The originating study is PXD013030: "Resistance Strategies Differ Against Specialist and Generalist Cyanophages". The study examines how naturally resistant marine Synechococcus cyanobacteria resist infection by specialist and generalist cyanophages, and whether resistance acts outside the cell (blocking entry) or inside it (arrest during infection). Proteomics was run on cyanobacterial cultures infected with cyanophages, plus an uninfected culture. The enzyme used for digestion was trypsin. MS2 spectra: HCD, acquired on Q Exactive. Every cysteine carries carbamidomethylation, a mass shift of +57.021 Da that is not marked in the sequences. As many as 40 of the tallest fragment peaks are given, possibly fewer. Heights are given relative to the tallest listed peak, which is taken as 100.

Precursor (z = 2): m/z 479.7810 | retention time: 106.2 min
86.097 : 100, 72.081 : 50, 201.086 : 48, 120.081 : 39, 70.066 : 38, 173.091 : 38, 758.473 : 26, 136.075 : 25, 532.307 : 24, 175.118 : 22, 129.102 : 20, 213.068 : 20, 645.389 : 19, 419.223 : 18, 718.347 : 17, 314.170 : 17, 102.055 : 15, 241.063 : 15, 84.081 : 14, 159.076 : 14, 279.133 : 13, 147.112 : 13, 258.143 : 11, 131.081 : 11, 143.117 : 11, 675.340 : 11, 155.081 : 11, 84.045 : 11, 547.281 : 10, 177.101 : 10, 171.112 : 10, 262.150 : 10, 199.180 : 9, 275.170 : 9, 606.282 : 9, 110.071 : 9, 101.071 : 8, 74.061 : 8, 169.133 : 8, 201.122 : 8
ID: AELLLSGQK
Confidence: confident, 99%
Modified residues: none; Elemental formula: C42H75N11O14; Monoisotopic mass: 957.5495 Da; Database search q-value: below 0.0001; Observed mass: 957.547 Da
Peak identities:
84.045	imm(E-H2O)
84.081	imm(K-NH3)
86.097	imm(L/I)
101.071	imm(Q)
102.055	imm(E)
129.102	y1-H2O
147.112	y1
173.091	a2
201.086	b2
201.122	int. LS
258.143	y2-NH3
275.170	y2
314.170	b3
419.223	y4
532.307	y5
645.389	y6
758.473	y7